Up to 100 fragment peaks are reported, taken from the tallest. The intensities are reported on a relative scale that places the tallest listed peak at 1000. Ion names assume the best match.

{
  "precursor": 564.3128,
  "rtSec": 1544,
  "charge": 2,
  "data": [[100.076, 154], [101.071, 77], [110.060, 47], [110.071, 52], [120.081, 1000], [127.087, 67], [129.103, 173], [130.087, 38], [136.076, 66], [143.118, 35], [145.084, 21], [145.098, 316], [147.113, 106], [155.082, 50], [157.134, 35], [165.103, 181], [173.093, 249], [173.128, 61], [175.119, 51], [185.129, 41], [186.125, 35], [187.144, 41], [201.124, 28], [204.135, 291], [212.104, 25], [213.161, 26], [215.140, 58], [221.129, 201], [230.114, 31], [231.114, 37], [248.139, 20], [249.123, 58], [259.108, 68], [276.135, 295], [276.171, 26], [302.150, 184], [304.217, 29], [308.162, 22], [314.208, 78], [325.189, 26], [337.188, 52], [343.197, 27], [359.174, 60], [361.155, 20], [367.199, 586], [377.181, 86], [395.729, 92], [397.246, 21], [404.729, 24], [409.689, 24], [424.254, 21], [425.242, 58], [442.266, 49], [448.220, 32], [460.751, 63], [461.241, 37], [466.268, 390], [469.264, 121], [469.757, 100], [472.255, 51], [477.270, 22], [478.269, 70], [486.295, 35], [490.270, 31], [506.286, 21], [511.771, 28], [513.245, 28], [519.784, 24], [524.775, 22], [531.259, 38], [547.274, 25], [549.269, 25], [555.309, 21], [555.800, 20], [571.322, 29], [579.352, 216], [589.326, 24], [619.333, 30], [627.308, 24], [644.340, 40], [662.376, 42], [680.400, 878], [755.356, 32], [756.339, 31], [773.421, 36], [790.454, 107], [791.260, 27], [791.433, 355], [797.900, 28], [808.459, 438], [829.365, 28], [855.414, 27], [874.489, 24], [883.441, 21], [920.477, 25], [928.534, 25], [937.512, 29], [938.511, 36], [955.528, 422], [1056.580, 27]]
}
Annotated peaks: 147.113 (y_1+); 204.135 (y_2+); 367.199 (y_3+); 466.268 (y_4+); 579.352 (y_5+); 680.400 (y_6+); 808.459 (y_7+); 955.528 (y_8+); 478.269 (y_8++); 1056.580 (y_9+); 173.093 (b_2+); 448.220 (b_4+); 549.269 (b_5+); 129.103 (y_1-H2O+); 130.087 (y_1-NH3+); 186.125 (y_2-H2O+); 790.454 (y_7-H2O+); 791.433 (y_7-NH3+); 395.729 (y_7-H2O++); 937.512 (y_8-H2O+); 469.264 (y_8-H2O++); 469.757 (y_8-NH3++); 519.784 (y_9-H2O++); 155.082 (b_2-H2O+); 302.150 (b_3-H2O+); 531.259 (b_5-H2O+); 644.340 (b_6-H2O+); 145.098 (a_2+); 555.309 (precursor-H2O++); 555.800 (precursor-NH3++); 187.144 (internal TI-CO); 212.104 (internal QT-H2O); 213.161 (internal IV); 215.140 (internal TI); 221.129 (internal TF-CO); 230.114 (internal QT); 231.114 (internal TF-H2O); 248.139 (internal FQ-CO); 249.123 (internal TF); 276.135 (internal FQ); 314.208 (internal TIV); 325.189 (internal QTI-H2O); 343.197 (internal QTI); 359.174 (internal TFQ-H2O); 377.181 (internal TFQ); 442.266 (internal QTIV); 477.270 (internal TIVY); 490.270 (internal FQTI); 101.071 (imm(Q)); 120.081 (imm(F)); 136.076 (imm(Y))
Possible peptides:
  ATFQTIVYGK, probability 0.99
Calculated mass: 1126.6023 Da | Mass error: +7.8 ppm | Intensity explained: 80% | Cleavages seen: 9 of 9 | Species: Methanococcus maripaludis | Precursor neutral mass: 1126.611 Da | Order not shown by the fragments: none

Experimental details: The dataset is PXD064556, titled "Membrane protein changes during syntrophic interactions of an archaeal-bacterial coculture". The study covers Nitratidesulfovibrio vulgaris str. Hildenborough and Methanococcus maripaludis S2. Experimental condition: material: whole cells; medium: CCMA medium, anaerobic, 37 °C; time: stationary phase. Proteins were proteolysed with trypsin. Setup: Orbitrap Exploris 480, HCD.